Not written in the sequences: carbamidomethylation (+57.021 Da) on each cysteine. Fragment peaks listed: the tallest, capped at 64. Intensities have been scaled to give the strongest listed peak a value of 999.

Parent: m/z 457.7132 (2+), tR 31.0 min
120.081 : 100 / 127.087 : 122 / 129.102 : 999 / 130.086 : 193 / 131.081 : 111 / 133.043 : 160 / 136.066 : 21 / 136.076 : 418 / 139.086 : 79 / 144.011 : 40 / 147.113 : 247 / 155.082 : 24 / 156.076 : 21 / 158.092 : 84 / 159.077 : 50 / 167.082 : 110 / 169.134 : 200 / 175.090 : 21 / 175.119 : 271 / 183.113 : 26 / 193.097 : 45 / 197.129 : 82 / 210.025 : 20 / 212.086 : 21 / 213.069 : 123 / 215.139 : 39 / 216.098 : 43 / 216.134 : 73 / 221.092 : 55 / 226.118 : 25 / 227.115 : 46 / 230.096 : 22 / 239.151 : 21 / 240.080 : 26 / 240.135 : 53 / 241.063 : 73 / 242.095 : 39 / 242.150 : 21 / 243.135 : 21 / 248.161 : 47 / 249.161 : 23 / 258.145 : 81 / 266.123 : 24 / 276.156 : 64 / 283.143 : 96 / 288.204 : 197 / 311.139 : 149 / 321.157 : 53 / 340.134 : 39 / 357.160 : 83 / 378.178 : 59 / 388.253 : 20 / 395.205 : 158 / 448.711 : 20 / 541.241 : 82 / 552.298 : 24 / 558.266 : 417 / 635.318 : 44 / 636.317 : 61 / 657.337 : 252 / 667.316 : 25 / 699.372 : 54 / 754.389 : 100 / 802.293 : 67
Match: CPVYGYR - 99%
PTMs: only the fixed ones | Elemental formula: C41H59N11O11S | Share of listed intensity explained: 35% | Bond coverage: 5 of 6 | Source protein: Carboxylesterase family protein (TDE_0521, Q73QC2) | Location: 383-389 | Species: Treponema denticola | Stretches of unproven order: G5-Y6
Marked peaks: 133.04 = a1, 136.08 = imm(Y), 158.09 = y1-NH3, 175.12 = y1, 230.10 = a2, 240.08 = b2-H2O, 321.16 = y2-NH3, 357.16 = b3, 378.18 = y3-NH3, 395.21 = y3, 448.71 = prec-H2O++, 541.24 = y4-NH3, 558.27 = y4, 657.34 = y5, 754.39 = y6

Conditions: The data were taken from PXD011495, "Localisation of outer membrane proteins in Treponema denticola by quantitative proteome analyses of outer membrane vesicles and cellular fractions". The material is from Treponema denticola ATCC 35405. The sample: strain: ATCC 35405. Digestion protease: trypsin. For these measurements the instrument was Q Exactive.